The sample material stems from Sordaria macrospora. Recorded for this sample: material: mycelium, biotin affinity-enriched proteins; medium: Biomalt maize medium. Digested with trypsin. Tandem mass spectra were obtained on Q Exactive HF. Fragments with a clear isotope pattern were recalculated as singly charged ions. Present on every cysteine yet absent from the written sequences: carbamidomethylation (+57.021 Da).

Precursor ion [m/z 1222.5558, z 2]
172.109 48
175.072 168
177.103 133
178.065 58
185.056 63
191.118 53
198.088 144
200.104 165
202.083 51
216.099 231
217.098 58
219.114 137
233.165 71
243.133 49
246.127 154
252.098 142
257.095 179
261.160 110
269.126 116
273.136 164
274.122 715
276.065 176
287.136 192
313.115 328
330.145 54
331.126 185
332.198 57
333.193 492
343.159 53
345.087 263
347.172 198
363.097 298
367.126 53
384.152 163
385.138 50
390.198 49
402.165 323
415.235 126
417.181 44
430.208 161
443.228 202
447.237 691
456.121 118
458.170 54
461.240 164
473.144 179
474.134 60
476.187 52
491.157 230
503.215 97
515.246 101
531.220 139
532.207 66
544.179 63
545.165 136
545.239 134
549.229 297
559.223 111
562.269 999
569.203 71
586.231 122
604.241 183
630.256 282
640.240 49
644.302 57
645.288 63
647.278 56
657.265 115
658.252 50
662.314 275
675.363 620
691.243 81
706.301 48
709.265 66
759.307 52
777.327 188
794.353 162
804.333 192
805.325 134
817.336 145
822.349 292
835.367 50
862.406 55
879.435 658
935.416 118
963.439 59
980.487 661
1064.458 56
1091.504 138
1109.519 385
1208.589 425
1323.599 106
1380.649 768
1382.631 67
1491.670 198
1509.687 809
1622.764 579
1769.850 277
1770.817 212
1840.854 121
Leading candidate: LCN[Deamidated]SQAFIEGDVETGFIDNWK 95%
Molecular formula: C108H158N26O37S
Calculated monoisotopic mass: 2443.1002 Da
Precursor mass error: -1.3 ppm
Share of listed intensity explained: 73%
Bonds covered: 15 of 20
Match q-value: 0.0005
Protein: Uncharacterized protein (SMACR_01282, A0A8S8ZXI4)
Order not shown by the fragments: L1-C2, N3-S4, G15-I17, W20-K21
Peak assignments:
int(QA-28): 172.11
int(AF-28): 191.12
int(SQ-18): 198.09
int(QA): 200.10
int(SQ): 216.10
int(AF): 219.11
int(FI-28): 233.17
int(IE): 243.13
a2: 246.13
int(FI): 261.16
int(SQA-18): 269.13
b2: 274.12
int(CN[Deamidated]): 276.07
int(SQA): 287.14
int(N[Deamidated]SQ-18): 313.12
int(N[Deamidated]SQ): 331.13
int(AFI): 332.20
y2: 333.19
int(IDN): 343.16
int(CN[Deamidated]S-18): 345.09
int(QAF): 347.17
int(CN[Deamidated]S): 363.10
int(N[Deamidated]SQA): 402.17
y3-17: 430.21
y3: 447.24
b4-18: 458.17
int(AFIE): 461.24
b4: 476.19
int(CN[Deamidated]SQ): 491.16
y4-17: 545.24
y4: 562.27
b5-18: 586.23
b5: 604.24
b6-18: 657.27
b6-17: 658.25
y11(2+): 662.31
a7: 794.35
b7-18: 804.33
b7-17: 805.33
b7: 822.35
y7-17: 862.41
y7: 879.44
b8: 935.42
y8-17: 963.44
y8: 980.49
b9: 1064.46
y9-18: 1091.50
y9: 1109.52
y10: 1208.59
y11: 1323.60
y12: 1380.65
y13-18: 1491.67
y13: 1509.69
y14: 1622.76
y15: 1769.85
y16: 1840.85